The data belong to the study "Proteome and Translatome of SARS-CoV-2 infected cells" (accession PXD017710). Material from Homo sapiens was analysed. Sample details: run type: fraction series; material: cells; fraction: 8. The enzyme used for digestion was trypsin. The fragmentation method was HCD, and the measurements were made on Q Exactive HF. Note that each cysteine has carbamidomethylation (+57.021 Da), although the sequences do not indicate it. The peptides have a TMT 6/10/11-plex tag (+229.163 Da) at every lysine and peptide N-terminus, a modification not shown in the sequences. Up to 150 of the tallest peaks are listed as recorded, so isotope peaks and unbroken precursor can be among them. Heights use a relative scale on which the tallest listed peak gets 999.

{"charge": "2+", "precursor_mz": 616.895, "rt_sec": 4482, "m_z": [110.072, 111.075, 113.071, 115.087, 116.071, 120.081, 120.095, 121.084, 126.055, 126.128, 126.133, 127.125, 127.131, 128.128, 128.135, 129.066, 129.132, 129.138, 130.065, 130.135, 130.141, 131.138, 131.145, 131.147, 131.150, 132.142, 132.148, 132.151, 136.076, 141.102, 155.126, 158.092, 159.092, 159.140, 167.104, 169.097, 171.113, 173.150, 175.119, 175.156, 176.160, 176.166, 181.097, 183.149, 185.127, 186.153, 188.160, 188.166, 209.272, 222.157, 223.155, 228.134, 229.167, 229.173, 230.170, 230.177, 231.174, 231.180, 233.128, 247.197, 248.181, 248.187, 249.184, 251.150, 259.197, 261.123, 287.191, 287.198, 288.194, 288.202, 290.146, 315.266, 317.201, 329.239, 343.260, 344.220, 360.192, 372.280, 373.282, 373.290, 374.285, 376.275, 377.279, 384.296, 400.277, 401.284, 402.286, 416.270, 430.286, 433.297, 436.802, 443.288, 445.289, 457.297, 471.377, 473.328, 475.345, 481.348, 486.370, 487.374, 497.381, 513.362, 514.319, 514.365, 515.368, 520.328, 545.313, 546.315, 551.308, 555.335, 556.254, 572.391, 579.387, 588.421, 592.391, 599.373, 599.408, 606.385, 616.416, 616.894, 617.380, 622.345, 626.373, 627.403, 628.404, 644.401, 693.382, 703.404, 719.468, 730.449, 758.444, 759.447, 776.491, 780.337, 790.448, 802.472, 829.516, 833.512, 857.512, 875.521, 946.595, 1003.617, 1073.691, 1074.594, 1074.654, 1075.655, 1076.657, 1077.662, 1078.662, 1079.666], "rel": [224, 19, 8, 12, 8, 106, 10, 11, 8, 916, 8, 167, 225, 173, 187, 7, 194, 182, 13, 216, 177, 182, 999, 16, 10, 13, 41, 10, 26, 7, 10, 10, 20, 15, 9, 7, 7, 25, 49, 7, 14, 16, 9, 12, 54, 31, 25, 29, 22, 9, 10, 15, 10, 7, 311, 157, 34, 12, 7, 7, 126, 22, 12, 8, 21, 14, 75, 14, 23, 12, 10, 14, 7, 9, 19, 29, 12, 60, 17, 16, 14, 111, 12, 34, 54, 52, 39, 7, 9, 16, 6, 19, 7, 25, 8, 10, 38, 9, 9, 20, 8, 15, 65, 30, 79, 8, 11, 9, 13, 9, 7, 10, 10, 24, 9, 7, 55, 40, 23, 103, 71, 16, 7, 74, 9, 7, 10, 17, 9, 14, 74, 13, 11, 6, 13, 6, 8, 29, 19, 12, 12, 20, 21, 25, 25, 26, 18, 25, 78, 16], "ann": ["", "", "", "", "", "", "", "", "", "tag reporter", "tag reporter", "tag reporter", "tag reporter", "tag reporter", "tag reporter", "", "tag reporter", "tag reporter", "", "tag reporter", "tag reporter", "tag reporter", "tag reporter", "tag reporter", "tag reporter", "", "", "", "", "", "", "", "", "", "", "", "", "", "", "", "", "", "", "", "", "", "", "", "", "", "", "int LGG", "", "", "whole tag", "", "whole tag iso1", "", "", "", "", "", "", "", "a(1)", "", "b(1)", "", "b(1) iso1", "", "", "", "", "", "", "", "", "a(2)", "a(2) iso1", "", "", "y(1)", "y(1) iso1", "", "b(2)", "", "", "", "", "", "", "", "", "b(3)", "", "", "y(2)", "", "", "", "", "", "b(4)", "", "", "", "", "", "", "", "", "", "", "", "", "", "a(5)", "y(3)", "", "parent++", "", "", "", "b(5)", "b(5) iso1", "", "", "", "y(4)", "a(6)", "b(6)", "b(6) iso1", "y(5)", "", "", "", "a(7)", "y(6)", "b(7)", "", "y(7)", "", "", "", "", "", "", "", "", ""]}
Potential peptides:
* GLGGIMVK - 0.99
Mods: only the fixed ones
Chemical formula: C50[13C]8H103N11[15N]2O13S
Monoisotopic mass: 1231.7728 Da
Matched intensity: 68%
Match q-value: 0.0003
Protein match: Metastasis-associated protein MTA2 (MTA2, O94776)
Protein positions: 552-559
Species: Homo sapiens
Precursor neutral mass: 1231.775 Da